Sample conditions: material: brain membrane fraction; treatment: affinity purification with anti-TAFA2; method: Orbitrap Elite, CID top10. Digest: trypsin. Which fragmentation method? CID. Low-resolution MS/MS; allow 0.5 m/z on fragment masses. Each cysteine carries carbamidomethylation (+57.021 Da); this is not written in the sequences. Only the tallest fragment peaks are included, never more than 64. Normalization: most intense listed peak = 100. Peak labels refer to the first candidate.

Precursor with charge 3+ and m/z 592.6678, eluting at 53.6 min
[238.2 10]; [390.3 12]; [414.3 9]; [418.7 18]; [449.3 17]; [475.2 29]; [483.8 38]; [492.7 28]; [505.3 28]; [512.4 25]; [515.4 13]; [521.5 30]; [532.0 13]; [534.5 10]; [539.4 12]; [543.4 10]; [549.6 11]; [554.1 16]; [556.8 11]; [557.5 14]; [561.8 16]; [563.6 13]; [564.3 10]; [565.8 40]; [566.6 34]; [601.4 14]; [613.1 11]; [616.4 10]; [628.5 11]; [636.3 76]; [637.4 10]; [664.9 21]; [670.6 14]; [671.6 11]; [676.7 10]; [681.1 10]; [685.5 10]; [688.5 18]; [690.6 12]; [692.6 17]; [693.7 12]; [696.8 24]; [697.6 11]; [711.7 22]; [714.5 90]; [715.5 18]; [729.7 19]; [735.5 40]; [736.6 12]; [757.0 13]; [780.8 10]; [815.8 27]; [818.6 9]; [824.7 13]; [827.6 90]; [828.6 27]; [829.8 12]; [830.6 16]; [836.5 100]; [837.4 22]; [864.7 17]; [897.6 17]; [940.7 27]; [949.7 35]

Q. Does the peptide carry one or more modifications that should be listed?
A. No modification to report.

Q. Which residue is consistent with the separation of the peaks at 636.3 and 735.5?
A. Gap: 99.2 | Match: valine (V) | Residue mass: 99.1

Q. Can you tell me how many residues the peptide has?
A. The peptide has 15 residues.

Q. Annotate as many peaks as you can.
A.
390.3: y3
505.3: y4
636.3: y5
735.5: y6
836.5: y7
418.7: y7^2
949.7: y8
532.0: y9^2
601.4: b5
714.5: b6
827.6: b7
414.3: b7^2
940.7: b8
521.5: b9^2
815.8: b14^2
637.4: y5 isotope
715.5: b6 isotope
736.6: y6 isotope
828.6: b7 isotope
837.4: y7 isotope

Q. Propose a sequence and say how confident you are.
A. LRETTIIITVMDKDK
Posterior probability: 99%